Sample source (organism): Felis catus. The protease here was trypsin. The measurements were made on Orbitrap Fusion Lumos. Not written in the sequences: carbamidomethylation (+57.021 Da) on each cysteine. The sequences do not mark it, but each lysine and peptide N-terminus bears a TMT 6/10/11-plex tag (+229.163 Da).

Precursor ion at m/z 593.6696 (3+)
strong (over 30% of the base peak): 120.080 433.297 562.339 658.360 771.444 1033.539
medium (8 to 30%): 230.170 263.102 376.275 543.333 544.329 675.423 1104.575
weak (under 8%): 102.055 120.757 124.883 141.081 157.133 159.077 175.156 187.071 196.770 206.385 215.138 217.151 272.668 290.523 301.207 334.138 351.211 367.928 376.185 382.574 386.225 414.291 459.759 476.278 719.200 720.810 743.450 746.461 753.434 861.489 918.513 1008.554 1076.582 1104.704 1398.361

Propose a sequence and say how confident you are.
* ALEDIFDAIEGK (near certain)

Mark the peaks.
* 658.36 = b4
* 562.34 = y3
* 771.44 = b5
* 433.30 = y2
* 1033.54 = b7
* 120.08 = Imm-F
* 1104.58 = b8
* 263.10 = internal FD
* 376.28 = y1
* 675.42 = y4
* 543.33 = b3
* 230.17 = tag ion
* 544.33 = y3-H2O
* 918.51 = b6
* 414.29 = b2
* 746.46 = y5
* 861.49 = y6
* 301.21 = b1
* 743.45 = a5
* 1076.58 = a8
* 272.67 = y3-H2O++
* 753.43 = b5-H2O
* 334.14 = internal FDA
* 1008.55 = y7
* 217.15 = y2++
* 376.19 = internal DIF
* 159.08 = internal DA-CO
* 187.07 = internal DA
* 102.06 = Imm-E

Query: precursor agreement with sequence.
The deviation from the calculated m/z of 593.6695 is +0.1 ppm.

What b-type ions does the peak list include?
b1, b2, b3, b4, b5, b6, b7 and b8.

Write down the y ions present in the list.
y1, y2, y3, y4, y5, y6 and y7.